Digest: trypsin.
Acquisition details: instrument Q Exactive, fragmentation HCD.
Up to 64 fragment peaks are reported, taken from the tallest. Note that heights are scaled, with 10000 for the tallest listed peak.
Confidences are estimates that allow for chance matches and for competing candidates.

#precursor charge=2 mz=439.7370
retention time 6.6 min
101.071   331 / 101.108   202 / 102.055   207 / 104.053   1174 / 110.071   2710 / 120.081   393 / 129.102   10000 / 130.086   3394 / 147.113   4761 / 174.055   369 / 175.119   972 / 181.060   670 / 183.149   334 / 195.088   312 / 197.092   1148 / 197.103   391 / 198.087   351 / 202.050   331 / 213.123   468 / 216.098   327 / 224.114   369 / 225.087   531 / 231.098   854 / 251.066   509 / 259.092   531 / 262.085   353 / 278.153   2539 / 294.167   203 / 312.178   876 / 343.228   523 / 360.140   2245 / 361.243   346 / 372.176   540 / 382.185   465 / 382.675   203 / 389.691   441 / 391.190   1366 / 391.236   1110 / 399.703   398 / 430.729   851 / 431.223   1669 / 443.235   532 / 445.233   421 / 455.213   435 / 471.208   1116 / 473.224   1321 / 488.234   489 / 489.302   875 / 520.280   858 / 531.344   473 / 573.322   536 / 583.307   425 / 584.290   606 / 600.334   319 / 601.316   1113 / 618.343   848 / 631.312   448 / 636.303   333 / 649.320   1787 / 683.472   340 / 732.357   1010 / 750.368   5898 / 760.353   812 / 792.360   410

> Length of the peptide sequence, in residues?
Residues: 7.

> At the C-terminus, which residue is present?
K = lysine.

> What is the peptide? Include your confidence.
KTEEIMK (near certain, 99%)

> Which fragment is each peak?
y1-H2O = 129.102, y6 = 750.368, y1 = 147.113, y1-NH3 = 130.086, y2 = 278.153, internal TEE = 360.140, y5 = 649.320, parent-NH3 2+ = 431.223, internal TEEI = 473.224, M immonium = 104.053, b4-NH3 = 471.208, b5 = 601.316, y3 = 391.236, b6 = 732.357, y4 = 520.280, internal TE = 231.098, parent-H2O 2+ = 430.729, b5-NH3 = 584.290, internal EEI = 372.176, a5 = 573.322, internal EE = 259.092, b4 = 488.234, b2-NH3 = 213.123, y5-H2O = 631.312, b5-H2O = 583.307, E immonium = 102.055, a1 = 101.108

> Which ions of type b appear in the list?
b4, b5 and b6.

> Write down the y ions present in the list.
y1, y2, y3, y4, y5 and y6.